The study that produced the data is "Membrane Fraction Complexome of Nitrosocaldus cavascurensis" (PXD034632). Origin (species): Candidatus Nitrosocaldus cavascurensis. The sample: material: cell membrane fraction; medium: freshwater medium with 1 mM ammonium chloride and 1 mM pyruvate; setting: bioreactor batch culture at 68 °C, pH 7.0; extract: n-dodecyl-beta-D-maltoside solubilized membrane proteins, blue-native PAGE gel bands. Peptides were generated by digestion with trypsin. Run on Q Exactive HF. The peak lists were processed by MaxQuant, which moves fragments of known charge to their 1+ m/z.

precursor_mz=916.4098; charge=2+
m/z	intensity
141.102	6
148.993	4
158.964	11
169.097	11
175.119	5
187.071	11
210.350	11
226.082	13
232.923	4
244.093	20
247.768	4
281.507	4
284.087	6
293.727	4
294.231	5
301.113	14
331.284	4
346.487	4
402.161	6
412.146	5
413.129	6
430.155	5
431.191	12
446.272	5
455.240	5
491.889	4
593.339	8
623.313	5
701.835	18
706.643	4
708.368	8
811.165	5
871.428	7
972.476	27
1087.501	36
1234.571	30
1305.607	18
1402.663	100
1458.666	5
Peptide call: GENEPAFDTYDFTVAR
Confidence: very strong
PTMs: none
Explained intensity: 82%
Cleavages seen: 12 of 15
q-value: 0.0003
From protein: CARDB domain-containing protein (NCAV_1626, A0A2K5AT44)
Residues: 137-152
What each peak is: 141.102 [int. PA-CO] | 169.097 [int. PA] | 175.119 [y1] | 187.071 [b2] | 226.082 [int. EN-H2O] | 244.093 [int. EN] | 284.087 [b3-NH3] | 301.113 [b3] | 402.161 [a4] | 412.146 [b4-H2O] | 413.129 [b4-NH3] | 430.155 [b4] | 431.191 [int. PAFD] | 446.272 [y4] | 593.339 [y5] | 701.835 [y12++] | 708.368 [y6] | 871.428 [y7] | 972.476 [y8] | 1087.501 [y9] | 1234.571 [y10] | 1305.607 [y11] | 1402.663 [y12]